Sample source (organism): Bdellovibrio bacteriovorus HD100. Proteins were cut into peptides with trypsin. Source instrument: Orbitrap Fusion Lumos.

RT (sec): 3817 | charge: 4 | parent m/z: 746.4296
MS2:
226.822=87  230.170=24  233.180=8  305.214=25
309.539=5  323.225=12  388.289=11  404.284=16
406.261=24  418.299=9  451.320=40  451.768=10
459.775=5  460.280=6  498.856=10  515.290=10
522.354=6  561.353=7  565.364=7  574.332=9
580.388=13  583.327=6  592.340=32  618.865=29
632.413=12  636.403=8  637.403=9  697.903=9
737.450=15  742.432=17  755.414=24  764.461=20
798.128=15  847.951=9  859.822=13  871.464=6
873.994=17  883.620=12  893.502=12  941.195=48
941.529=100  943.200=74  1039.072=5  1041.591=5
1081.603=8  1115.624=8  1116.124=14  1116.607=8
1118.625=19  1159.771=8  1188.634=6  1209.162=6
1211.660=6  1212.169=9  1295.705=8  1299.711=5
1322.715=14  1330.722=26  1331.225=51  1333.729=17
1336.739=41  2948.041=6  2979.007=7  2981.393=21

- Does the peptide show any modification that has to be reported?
  Yes, it is modified: a TMTpro tag on the N-terminus, a TMTpro tag on K4, a TMTpro tag on K14 and a TMTpro tag on K15.

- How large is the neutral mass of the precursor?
  That works out to 2981.689 Da: (m/z − 1.00728) × 4.

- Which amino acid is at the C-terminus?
  It is lysine (K).

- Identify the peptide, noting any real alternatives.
  [+304.2071]-TWPK[+304.2071]DSADANEYLK[+304.2071]K[+304.2071] 0.99

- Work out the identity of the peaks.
  y1+ 451.320 | y2+ 883.620 | y3++ 498.856 | y4+ 1159.771 | y4++ 580.388 | y7++ 737.450 | y10++ 873.994 | y14+++ 859.822 | b1+ 406.261 | b2+ 592.340 | b4++ 561.353 | b5++ 618.865 | b7++ 697.903 | b8++ 755.414 | b10++ 847.951 | b2-H2O+ 574.332 | tag ion 305.214

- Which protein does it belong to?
  Tail-specific protease (prc, Q6MP94), residues 145 to 159.